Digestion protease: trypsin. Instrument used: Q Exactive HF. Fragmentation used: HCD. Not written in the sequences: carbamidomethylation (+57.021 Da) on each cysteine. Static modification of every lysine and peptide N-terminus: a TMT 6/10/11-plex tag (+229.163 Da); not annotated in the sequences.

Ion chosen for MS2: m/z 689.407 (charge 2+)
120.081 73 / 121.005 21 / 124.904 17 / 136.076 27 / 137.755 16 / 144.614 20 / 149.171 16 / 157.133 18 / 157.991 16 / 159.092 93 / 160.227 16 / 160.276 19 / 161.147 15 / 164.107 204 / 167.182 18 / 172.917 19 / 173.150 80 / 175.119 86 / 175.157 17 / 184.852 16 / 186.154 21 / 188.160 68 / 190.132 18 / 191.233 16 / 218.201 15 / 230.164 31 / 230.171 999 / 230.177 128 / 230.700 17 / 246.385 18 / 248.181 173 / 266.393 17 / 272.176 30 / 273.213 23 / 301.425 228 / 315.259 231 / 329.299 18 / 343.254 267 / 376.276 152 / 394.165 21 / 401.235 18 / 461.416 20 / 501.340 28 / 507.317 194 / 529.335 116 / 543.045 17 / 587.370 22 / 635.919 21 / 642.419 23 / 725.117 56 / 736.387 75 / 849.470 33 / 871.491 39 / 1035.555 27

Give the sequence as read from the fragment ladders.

For precursor m/z 689.407 and charge 2+: neutral mass 1376.799 Da.

y series, reading in from the C-terminus, initial value water plus a proton (19.018):
y1 376.276: +357.258 = K(+229.16)
y2 507.317: +131.041 = M
y4 736.387: +229.070 = a gap (could be D + N, in either order)
y5 849.470: +113.083 = L/I
y6 1035.555: +186.085 = W
The gap from the last y ion to the whole peptide (MH+) is 342.25, which corresponds to L/I with the terminal +229.16

From the N-terminus, the b series, with one proton (1.007) as its origin:
b1 343.254: +342.247 = L/I with the terminal +229.16
b2 529.335: +186.081 = W
b3 642.419: +113.084 = L/I
b5 871.491: +229.072 = a gap (could be D + N, in either order)
Delta (MH+ - H2O - last b): 488.31 = a gap (could be K(+229.16) + M, in either order)

Putting the steps together: LWL[229.072 Da]MK. This is not a full sequence. L = Leu or Ile.

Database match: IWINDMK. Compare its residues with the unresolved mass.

- ND: calculated 229.070, observed 229.072
The peptide's calculated mass is 1376.789 Da.

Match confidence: fairly confident, 90%
Peak identities: y1 = 376.28 | y2 = 507.32 | y4 = 736.39 | y5 = 849.47 | y6 = 1035.56 | b1 = 343.25 | b2 = 529.34 | b3 = 642.42 | b5 = 871.49 | a1 = 315.26 | a2 = 501.34 | imm W = 159.09 | tag ion = 230.17